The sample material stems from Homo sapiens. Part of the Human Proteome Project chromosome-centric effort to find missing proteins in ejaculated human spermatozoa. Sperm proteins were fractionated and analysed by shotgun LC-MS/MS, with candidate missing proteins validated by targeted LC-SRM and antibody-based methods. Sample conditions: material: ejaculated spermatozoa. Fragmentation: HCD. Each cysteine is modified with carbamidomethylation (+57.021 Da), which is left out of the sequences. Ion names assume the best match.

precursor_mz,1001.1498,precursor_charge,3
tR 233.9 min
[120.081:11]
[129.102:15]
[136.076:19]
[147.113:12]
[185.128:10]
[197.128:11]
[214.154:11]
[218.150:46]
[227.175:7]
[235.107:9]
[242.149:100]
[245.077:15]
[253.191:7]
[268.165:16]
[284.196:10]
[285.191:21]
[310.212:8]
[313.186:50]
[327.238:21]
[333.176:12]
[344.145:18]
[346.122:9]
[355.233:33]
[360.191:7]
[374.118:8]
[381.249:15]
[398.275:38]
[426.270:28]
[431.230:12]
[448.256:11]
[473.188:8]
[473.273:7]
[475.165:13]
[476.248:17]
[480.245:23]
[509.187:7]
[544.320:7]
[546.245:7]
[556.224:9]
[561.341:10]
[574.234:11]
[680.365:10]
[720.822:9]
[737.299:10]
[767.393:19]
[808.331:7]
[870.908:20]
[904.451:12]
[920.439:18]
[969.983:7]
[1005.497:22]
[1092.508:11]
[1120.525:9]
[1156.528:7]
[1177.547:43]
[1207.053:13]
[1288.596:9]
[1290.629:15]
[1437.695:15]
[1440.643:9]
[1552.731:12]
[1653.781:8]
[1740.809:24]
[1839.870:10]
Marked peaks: 147.113 y1, 218.150 y2, 333.176 y3, 480.245 y4, 680.365 y6, 767.393 y7, 904.451 y8, 1005.497 y9, 1120.525 y10, 1177.547 y11, 1290.629 y12, 1437.695 y13, 1552.731 y14, 1653.781 y15, 1740.809 y16, 870.908 y16++, 1839.870 y17, 920.439 y17++, 969.983 y18++, 1156.528 y21++, 1207.053 y22++, 1288.596 y23++, 242.149 b3, 355.233 b4, 426.270 b5, 129.102 y1-H2O, 214.154 a3, 327.238 a4, 398.275 a5, 185.128 LA internal, 227.175 IL internal, 235.107 AY internal, 245.077 ED internal, 284.196 GIL internal, 344.145 DEV internal, 346.122 TED internal, 374.118 EDE internal, 473.188 EDEV internal, 475.165 TEDE internal, 509.187 YTED internal, 120.081 immonium F, 136.076 immonium Y
Candidate: AGILAYTEDEVVSTDFLGDTHSSIFDAK
Conf.: 99%
Close rivals: none
Modifications: none
Matched intensity: 74%
Backbone bonds with an ion: 22 of 27
Organism: Homo sapiens
Neutral mass: 3000.428 Da
Residues the ladder does not order: A1-I3, E8-E10, S23-I24